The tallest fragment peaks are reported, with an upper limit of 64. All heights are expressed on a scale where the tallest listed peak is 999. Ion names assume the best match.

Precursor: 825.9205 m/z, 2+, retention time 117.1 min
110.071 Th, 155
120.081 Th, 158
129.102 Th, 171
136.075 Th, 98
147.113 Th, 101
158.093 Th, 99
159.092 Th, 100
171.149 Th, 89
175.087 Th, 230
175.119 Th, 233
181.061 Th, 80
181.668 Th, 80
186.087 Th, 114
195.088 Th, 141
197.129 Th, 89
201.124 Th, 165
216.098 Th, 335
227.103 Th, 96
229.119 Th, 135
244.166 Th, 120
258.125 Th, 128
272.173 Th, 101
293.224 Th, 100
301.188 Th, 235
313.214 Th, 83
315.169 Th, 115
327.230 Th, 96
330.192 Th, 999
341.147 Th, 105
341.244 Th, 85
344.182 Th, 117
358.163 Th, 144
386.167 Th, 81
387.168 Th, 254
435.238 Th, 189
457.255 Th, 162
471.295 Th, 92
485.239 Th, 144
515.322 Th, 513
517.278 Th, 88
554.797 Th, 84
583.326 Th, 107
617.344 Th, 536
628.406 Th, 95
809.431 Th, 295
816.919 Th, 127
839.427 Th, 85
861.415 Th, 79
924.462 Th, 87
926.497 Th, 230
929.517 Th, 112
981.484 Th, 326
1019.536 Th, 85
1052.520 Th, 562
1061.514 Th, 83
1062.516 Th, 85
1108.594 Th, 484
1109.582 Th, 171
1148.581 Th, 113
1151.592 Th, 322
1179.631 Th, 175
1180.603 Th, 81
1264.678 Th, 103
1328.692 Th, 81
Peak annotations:
175.119  y(1)
435.238  y(3)
809.431  y(7)
924.462  y(8)
981.484  y(9)
1052.520  y(10)
1151.592  y(11)
1264.678  y(12)
258.125  b(2)
387.168  b(3)
158.093  y(1)-NH3
517.278  y(4)-NH3
816.919  p-H2O++
120.081  imm. F
136.075  imm. Y
159.092  imm. W
Proposed peptide: WAELVAGDGAFVPYR (probable)
Matched intensity: 28%; Observed mass: 1649.826 Da

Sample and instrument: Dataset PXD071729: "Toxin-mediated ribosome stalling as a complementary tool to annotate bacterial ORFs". Sample species: Mycobacterium tuberculosis H37Rv. Digestion was done with trypsin. Mass spectrometer used: Orbitrap Eclipse.